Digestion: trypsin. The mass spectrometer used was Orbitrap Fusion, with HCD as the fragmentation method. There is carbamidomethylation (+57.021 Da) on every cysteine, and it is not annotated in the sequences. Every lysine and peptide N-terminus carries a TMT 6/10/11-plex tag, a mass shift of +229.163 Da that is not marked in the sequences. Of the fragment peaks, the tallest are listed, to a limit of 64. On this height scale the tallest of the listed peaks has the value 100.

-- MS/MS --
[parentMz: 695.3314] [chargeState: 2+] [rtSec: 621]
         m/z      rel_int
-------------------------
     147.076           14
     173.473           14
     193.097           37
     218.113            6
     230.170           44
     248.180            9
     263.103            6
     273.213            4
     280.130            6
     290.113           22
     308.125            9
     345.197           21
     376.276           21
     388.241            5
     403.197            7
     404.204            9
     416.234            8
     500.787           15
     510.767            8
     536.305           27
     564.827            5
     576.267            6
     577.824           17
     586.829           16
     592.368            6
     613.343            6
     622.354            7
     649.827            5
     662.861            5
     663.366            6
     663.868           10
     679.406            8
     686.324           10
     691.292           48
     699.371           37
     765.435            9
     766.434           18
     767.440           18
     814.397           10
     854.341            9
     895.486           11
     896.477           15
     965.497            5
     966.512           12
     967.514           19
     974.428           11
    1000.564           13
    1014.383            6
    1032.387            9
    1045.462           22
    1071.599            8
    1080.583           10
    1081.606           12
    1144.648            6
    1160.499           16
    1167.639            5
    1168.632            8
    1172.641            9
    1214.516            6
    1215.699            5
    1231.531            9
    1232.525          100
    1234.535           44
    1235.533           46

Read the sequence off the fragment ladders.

At charge 2+, a precursor m/z of 695.3314 gives a neutral mass of 1388.648 Da.

y ladder from the C-terminus, baseline water + proton = 19.018:
y1 376.276: +357.258 = K(+229.16)
y2 536.305: +160.029 = C(+57.02)
y3 699.371: +163.066 = Y
y4 814.397: +115.026 = D
y5 974.428: +160.031 = C(+57.02)
y6 1045.462: +71.034 = A
Mass difference, last y ion to MH+: 344.19 = D with the terminal +229.16

b ladder (N-terminus first), start = proton (1.007):
b1 345.197: +344.190 = D with the terminal +229.16
b2 416.234: +71.037 = A
b3 576.267: +160.033 = C(+57.02)
b4 691.292: +115.025 = D
b6 1014.383: +323.091 = a mass that would fit C(+57.02) + Y
Between the last b ion and the whole peptide (MH+ - H2O): 357.26 = K(+229.16)

Peptide matched to the spectrum: DACDYCK, computed mass 1388.647 Da.

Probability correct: 99%
Fragment ions: 230.170 -> whole tag; 345.197 -> b1+; 376.276 -> y1+; 388.241 -> a2+; 416.234 -> b2+; 536.305 -> y2+; 576.267 -> b3+; 686.324 -> p-H2O++; 691.292 -> b4+; 699.371 -> y3+; 814.397 -> y4+; 974.428 -> y5+; 1014.383 -> b6+; 1045.462 -> y6+